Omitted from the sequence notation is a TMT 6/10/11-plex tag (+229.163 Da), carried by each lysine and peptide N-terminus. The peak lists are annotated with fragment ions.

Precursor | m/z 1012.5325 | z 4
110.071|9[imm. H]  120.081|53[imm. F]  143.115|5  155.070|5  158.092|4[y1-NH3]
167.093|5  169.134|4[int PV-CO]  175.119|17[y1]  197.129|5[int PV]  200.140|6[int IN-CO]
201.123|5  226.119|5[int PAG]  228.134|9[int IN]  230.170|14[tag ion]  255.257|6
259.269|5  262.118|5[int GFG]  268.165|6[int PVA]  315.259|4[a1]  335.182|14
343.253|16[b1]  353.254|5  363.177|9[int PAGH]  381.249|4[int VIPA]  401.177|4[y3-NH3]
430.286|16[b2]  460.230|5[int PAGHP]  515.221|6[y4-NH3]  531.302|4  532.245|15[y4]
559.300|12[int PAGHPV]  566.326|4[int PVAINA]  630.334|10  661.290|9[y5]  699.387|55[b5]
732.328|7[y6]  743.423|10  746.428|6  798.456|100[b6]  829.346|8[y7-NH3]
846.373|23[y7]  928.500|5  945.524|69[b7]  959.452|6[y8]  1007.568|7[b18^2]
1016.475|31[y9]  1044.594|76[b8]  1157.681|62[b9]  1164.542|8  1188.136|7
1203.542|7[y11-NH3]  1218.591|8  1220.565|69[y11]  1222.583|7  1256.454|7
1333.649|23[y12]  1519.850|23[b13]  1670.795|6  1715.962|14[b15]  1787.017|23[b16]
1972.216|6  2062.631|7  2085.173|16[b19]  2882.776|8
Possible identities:
1. LSPGDVFVIPAGHPVAINASSDLNLIGFGINAENNER [almost certain, 99%]
Formula: C177[13C]4H285N48[15N]O56
Theoretical neutral mass: 4046.1064 Da
Intensity explained: 85%
Bond coverage: 21 of 36
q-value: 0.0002
Observed mass: 4046.101 Da
Order not shown by the fragments: P3-D5, P10-H13, P14-V15, I17-N18, S20-L25, G27-F28, N34-E36

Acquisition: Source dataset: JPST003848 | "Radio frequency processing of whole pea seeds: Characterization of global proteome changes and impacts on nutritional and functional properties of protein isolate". Taxonomy: Lathyrus oleraceus subsp. oleraceus. Protease for the digest: trypsin. Data were collected on Q Exactive.